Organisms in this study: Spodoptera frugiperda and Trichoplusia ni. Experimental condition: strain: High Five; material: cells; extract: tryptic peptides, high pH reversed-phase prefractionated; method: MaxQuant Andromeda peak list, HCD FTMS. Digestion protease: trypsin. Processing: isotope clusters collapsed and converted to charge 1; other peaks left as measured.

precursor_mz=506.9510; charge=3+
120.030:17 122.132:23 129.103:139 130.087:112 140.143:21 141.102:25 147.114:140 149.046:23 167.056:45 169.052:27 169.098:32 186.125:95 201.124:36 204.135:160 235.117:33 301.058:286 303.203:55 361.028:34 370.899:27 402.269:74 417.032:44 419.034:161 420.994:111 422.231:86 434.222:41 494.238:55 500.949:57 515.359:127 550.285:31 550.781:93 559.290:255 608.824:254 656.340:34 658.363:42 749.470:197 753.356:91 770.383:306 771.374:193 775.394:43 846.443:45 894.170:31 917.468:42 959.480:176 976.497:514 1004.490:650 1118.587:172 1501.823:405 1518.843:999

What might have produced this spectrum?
{"QIREENPHIVVGK": "secure"}

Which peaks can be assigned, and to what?
m/z 129.103: y1-H2O+
m/z 130.087: y1-NH3+
m/z 147.114: y1+
m/z 186.125: y2-H2O+
m/z 204.135: y2+
m/z 303.203: y3+
m/z 402.269: y4+
m/z 434.222: b7++
m/z 494.238: b8-NH3++
m/z 500.949: prec-H2O+++
m/z 515.359: y5+
m/z 550.285: b9-H2O++
m/z 550.781: b9-NH3++
m/z 559.290: b9++
m/z 608.824: b10++
m/z 656.340: b5+
m/z 658.363: b11++
m/z 749.470: y7+
m/z 753.356: b6-NH3+
m/z 770.383: b6+
m/z 976.497: a8+
m/z 1004.490: b8+
m/z 1518.843: prec+

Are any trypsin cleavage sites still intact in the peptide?
Total missed: 1 (after R3).

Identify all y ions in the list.
y1, y2, y3, y4, y5 and y7.